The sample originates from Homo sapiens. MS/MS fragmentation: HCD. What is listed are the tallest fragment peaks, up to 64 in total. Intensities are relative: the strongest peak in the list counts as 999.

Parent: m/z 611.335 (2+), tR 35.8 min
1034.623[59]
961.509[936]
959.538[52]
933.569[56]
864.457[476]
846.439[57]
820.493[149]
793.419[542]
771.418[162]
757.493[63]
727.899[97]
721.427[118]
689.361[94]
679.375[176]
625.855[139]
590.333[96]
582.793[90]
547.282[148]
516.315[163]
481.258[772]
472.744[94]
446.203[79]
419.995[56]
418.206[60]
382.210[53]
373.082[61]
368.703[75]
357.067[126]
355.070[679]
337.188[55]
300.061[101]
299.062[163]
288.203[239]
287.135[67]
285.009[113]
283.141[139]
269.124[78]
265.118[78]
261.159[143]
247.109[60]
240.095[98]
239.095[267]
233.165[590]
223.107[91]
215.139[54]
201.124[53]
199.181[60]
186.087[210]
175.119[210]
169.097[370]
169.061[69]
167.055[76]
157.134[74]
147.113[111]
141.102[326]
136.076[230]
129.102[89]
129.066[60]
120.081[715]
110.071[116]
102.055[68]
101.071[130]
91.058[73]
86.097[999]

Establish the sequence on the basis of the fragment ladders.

The 2+ precursor at m/z 611.335 corresponds to a neutral mass of 1220.655 Da.

In the y series, reading runs from the C-terminus and begins at water plus a proton (19.018):
y1 175.119: +156.101 = R
y2 288.203: +113.084 = L/I
y4 516.315: +228.112 = a gap that may be D + L/I, or E + V, or M + P (this step gives no order)
y5 679.375: +163.060 = Y
y6 793.419: +114.044 = N
y7 864.457: +71.038 = A
y8 961.509: +97.052 = P
The whole peptide (MH+) lies 260.15 above the last y ion, matching a gap that may be F + L/I (this step gives no order)

Reading, N- to C-terminus: (260.15 Da)PANY(228.112 Da)LR (unresolved stretches are given as masses). L is written for L/I.

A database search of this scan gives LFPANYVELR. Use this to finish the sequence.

260.15 Da is LF, whose residues add up to 260.152.
228.112 Da is VE, whose residues add up to 228.111.
Calculated mass 1220.655 Da; observed 1220.655 Da.

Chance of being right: 0.99
Fragment matches: 86.097 -> imm L/I | 102.055 -> imm E | 120.081 -> imm F | 136.076 -> imm Y | 141.102 -> int(PA-CO) | 169.097 -> int(PA) | 175.119 -> y1 | 186.087 -> int(AN) | 233.165 -> a2 | 261.159 -> b2 | 283.141 -> int(PAN) | 288.203 -> y2 | 446.203 -> int(PANY) | 472.744 -> y8-NH3(2+) | 481.258 -> y8(2+) | 516.315 -> y4 | 679.375 -> y5 | 793.419 -> y6 | 846.439 -> y7-H2O | 864.457 -> y7 | 961.509 -> y8